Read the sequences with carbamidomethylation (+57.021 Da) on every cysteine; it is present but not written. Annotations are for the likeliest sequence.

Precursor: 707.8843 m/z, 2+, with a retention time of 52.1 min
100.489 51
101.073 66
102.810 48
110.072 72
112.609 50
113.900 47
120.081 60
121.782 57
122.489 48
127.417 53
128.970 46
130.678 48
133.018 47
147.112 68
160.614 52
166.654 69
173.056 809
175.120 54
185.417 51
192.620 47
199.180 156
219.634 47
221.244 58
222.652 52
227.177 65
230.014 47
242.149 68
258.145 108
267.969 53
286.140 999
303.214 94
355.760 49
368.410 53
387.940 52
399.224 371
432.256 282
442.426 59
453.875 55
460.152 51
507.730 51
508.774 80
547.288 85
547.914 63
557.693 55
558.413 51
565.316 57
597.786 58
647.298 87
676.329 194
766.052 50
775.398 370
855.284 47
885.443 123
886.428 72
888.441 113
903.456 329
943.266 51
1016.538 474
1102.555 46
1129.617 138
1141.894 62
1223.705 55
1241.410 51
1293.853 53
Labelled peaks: Imm-Q at 101.073, y1 at 147.112, b1 at 173.056, internal-IL-CO at 199.180, internal-IL at 227.177, internal-LQ at 242.149, a2 at 258.145, b2 at 286.140, y2 at 303.214, b3 at 399.224, y3 at 432.256, y8(2+) at 508.774, y4 at 547.288, y9(2+) at 565.316, y5 at 676.329, y6 at 775.398, y7-H2O at 885.443, y7-NH3 at 886.428, y7 at 903.456, y8 at 1016.538, y9 at 1129.617
Best candidate: (carb)-EILLQVEDERK, 99%
Modifications: carbamylation on the N-terminus
Cleavages seen: 10 of 10
Protein match: Myosin-11 (MYH11, P35749)
Protein positions: 1853-1863
Protein's organism: Homo sapiens
Observed mass: 1413.754 Da

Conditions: Organism: Homo sapiens. The sample: clinical group: histologically normal; time: adult; material: kidney; extract: basic reversed-phase peptide fractionation; method: basic reversed-phase fractionation, LTQ Orbitrap Velos; fraction: 19. Peptides were generated by digestion with trypsin. Fragmentation | HCD.